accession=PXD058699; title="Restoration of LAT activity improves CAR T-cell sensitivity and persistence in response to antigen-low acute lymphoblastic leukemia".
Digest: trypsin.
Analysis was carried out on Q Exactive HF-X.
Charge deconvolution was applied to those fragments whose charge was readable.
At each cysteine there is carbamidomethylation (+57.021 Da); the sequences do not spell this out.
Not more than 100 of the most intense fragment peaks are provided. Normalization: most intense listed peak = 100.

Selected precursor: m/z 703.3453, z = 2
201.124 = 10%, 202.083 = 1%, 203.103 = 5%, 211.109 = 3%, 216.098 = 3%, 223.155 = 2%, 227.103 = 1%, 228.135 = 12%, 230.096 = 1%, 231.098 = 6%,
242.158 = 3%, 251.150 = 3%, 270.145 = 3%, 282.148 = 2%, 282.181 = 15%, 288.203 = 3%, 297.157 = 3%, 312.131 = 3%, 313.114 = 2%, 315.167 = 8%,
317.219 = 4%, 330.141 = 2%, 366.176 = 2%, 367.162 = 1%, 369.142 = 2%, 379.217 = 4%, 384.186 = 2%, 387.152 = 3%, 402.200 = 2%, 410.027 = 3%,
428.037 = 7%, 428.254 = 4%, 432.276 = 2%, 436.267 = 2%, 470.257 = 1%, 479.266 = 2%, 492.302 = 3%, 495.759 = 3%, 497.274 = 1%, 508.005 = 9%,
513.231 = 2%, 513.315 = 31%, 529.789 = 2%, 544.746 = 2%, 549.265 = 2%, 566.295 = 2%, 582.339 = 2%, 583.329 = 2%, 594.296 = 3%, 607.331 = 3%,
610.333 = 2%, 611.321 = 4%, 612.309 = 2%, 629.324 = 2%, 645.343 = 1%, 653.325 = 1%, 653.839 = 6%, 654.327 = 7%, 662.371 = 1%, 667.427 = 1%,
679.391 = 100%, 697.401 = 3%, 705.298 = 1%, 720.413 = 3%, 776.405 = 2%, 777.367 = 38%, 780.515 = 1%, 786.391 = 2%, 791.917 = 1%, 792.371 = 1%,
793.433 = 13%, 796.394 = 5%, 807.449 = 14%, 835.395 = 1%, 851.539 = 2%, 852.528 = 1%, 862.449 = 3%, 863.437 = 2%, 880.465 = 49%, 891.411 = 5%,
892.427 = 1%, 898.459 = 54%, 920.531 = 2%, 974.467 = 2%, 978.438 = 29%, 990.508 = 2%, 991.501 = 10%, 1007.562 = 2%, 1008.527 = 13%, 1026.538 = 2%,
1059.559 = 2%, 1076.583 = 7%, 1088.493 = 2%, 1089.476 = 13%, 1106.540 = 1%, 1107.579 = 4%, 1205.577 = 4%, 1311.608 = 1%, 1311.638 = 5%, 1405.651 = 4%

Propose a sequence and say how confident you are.
LSVQSNPS[Phospho]PQLR - 0.99

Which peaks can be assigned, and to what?
288.20: y(2) | 513.32: y(4) | 777.37: y(6) | 891.41: y(7) | 978.44: y(8) | 1205.58: y(10) | 201.12: b(2) | 428.25: b(4) | 629.32: b(6) | 582.34: y(5)-H3PO4 | 679.39: y(6)-H3PO4 | 793.43: y(7)-H3PO4 | 880.47: y(8)-H3PO4 | 1008.53: y(9)-H3PO4 | 1088.49: y(9)-H2O | 1089.48: y(9)-NH3 | 544.75: y(9)-H2O++ | 1107.58: y(10)-H3PO4 | 282.18: b(3)-H2O | 497.27: b(5)-H2O | 611.32: b(6)-H2O | 612.31: b(6)-NH3 | 202.08: internal SN | 216.10: internal QS | 228.14: internal VQ | 297.16: internal SVQ-H2O | 312.13: internal QSN-H2O | 315.17: internal SVQ | 330.14: internal QSN | 402.20: internal SVQS

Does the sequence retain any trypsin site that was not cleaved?
Missed sites: 0.

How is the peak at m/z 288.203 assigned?
You are looking at y(2) at m/z 288.203, which corresponds to the last 2 residues (LR), charge 1+.

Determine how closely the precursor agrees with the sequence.
Expected m/z 703.3454; deviation -0.1 ppm.

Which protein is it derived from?
Zinc finger CCCH domain-containing protein 11A (ZC3H11A, O75152), residues 125 to 136 (not unique: other genes encoding it, 1).